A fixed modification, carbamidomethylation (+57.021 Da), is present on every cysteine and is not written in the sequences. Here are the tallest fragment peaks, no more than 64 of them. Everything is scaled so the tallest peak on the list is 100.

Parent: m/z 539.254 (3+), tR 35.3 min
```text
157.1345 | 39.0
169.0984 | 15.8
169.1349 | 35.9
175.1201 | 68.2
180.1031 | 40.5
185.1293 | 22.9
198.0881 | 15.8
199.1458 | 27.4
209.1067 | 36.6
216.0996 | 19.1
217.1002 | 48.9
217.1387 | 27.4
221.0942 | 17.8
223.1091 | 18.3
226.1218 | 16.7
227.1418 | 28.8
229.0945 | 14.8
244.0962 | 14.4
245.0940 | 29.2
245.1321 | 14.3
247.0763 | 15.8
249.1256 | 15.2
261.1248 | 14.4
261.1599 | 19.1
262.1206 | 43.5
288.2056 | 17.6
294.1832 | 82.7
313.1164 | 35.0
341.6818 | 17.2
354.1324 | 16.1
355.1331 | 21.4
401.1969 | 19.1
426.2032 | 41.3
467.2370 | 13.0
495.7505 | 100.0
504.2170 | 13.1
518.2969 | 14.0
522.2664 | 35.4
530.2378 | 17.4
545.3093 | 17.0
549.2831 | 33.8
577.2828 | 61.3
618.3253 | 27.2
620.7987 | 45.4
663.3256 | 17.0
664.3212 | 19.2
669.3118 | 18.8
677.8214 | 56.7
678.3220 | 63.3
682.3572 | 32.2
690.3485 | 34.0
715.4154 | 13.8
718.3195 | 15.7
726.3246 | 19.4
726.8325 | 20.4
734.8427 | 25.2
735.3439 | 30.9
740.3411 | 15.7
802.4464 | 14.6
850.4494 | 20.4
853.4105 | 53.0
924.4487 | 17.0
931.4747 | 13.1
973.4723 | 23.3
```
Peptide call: FNNSYGGGGGRPYNR
Reliability: 99%
Mods: none | Molecular formula: C69H98N24O22 | Cleavages seen: 8 of 14 | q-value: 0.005 | Source protein: RRM domain-containing protein (733137, A0A8R2G9Y2) | Organism: Bombyx mori | Observed mass: 1614.740 Da
Annotation: 175.1201 (y1), 229.0945 (GGGG internal), 245.0940 (b2-NH3), 262.1206 (b2), 467.2370 (y9²⁺), 495.7505 (y10²⁺), 549.2831 (y4), 577.2828 (y11²⁺), 620.7987 (y12²⁺), 669.3118 (y13-NH3²⁺), 677.8214 (y13²⁺), 678.3220 (y13²⁺ 13C), 726.3246 (y14-NH3²⁺), 726.8325 (y14-NH3²⁺ 13C), 734.8427 (y14²⁺), 735.3439 (y14²⁺ 13C), 973.4723 (y10-NH3)

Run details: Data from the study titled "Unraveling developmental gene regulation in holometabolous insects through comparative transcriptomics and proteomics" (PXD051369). Organism: Bombyx mori. Recorded for this sample: material: whole animal; time: egg, freshly laid (white); stage: egg. Proteins were digested with trypsin. Setup: Orbitrap Exploris 480, HCD.